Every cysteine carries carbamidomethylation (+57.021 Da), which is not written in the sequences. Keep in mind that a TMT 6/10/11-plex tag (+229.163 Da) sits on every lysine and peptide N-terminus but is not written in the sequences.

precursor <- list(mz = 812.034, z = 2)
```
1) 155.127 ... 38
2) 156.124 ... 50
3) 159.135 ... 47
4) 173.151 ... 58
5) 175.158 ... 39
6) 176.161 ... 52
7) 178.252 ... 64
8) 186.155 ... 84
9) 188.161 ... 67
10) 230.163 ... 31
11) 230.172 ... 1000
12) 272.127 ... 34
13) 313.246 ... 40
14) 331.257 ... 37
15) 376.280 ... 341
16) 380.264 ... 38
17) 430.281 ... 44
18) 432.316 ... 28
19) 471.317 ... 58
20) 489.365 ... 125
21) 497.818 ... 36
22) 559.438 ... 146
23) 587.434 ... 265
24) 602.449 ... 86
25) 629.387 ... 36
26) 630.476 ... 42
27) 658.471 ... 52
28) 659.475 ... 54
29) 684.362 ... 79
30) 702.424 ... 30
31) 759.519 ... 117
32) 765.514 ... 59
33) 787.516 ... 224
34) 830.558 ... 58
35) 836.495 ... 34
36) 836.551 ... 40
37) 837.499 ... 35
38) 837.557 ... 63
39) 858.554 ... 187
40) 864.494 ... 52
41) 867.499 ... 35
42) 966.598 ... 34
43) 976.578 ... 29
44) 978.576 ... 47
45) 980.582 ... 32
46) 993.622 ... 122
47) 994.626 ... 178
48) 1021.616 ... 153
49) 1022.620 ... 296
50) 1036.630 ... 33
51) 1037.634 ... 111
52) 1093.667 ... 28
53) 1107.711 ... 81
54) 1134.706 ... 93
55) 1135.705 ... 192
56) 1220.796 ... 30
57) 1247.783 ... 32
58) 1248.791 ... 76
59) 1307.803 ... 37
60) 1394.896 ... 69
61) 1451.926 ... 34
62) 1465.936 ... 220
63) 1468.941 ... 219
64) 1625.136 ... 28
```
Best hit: KAEAYLLK
Reliability: high
Other candidates: none found
Calculated monoisotopic mass: 1622.0376 Da
Bond coverage: 7 of 7
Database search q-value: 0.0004
Observed mass: 1622.053 Da
Order taken from the database: none
Peaks accounted for: [(230.172, "tag ion"), (376.280, "y1"), (587.434, "b1"), (787.516, "b3"), (858.554, "b4"), (1021.616, "b5"), (559.438, "a1"), (489.365, "y2"), (993.622, "a5"), (759.519, "a3"), (1134.706, "b6"), (602.449, "y3"), (765.514, "y4"), (830.558, "a4"), (658.471, "b2"), (630.476, "a2"), (836.551, "y5"), (272.127, "int. AEA"), (1036.630, "y7"), (1247.783, "b7")]

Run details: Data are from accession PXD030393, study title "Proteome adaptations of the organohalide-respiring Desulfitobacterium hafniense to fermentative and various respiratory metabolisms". In terms of species, the sample is from Desulfitobacterium hafniense DCB-2. Proteins were proteolysed with trypsin. The spectra come from Orbitrap Fusion Lumos, and fragmentation was by HCD.